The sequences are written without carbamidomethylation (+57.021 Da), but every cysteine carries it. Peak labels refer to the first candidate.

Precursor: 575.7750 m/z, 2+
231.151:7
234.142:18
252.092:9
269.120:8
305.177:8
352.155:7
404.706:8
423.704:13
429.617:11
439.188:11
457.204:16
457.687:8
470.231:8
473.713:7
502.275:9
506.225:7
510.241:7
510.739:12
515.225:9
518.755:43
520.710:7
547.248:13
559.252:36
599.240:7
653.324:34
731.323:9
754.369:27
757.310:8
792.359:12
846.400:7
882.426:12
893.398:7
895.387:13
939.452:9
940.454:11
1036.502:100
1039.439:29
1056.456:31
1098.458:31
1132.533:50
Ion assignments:
* 1036.502 = y10
* 518.755 = y10^2
* 653.324 = y6
* 754.369 = y7
* 234.142 = y2
* 882.426 = y8
* 940.454 = y9+i
* 939.452 = y9
* 269.120 = b3
* 305.177 = y3
* 470.231 = y9^2
* 510.241 = y10-17^2
Top candidate: NPGQTNYAASK
Assignment confidence: 99%
Elemental formula: C48H75N15O18; Precursor mass error: -5.2 ppm; Explained intensity: 42%; Bond coverage: 7 of 10; Source protein: 3-oxoacyl-[acyl-carrier-protein] reductase (CCNA_01747, A0A0H3C8Q3); Location: 147-157; Taxon: Caulobacter vibrioides; Measured neutral mass: 1149.535 Da; Specificity: one end was not made by the enzyme; Order not shown by the fragments: N6-A8, S10-K11

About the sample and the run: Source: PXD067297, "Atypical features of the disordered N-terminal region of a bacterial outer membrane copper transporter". Sampled organism(s): Caulobacter vibrioides NA1000. Recorded for this sample: strain: NA1000; medium: PYE. The peptides come from proteins digested with trypsin. The instrument used was timsTOF Pro.